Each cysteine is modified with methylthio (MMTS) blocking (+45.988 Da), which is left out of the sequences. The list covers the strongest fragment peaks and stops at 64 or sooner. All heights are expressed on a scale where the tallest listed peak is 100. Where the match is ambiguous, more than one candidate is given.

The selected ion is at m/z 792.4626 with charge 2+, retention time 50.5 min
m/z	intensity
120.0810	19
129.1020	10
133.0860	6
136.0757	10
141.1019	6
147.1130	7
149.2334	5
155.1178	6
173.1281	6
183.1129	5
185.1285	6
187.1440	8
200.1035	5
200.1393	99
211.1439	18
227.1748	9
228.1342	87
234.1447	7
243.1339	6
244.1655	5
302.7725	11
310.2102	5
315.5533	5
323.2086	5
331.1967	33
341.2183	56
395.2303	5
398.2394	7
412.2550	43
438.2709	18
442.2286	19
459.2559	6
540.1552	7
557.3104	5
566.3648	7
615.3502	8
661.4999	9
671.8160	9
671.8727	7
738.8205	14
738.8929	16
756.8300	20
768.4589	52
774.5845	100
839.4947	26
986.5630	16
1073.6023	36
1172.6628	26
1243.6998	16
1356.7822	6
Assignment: NILAVSFAPLVQPSK [confident]
Modified residues: none
Calculated mass: 1582.9083 Da
Precursor error: +1.5 ppm
Intensity explained: 68%
Backbone bonds with an ion: 11 of 14
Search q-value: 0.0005
Observed mass: 1582.911 Da
Order taken from the database: N1-I2, P9-V11
Fragment ions: 120.0810 immonium F; 129.1020 y1-H2O; 147.1130 y1; 185.1285 internal LA; 200.1393 a2; 211.1439 internal PL; 227.1748 internal IL; 228.1342 b2; 234.1447 y2; 310.2102 internal PLV; 323.2086 b3-H2O; 331.1967 y3; 341.2183 b3; 395.2303 b4-NH3; 412.2550 b4; 438.2709 internal PLVQ; 442.2286 y4-NH3; 459.2559 y4; 768.4589 y7; 839.4947 y8; 986.5630 y9; 1073.6023 y10; 1172.6628 y11; 1243.6998 y12; 1356.7822 y13

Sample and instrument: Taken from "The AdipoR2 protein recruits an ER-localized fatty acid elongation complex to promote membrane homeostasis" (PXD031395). Species in the dataset: Caenorhabditis elegans and Homo sapiens. Experimental condition: strain: HEK293; material: cells; genotype: HA::AdipoR2 stable expression; extract: anti-HA immunoprecipitate; method: Q Exactive HF, HCD. Protease used: trypsin. Ions fragmented via HCD.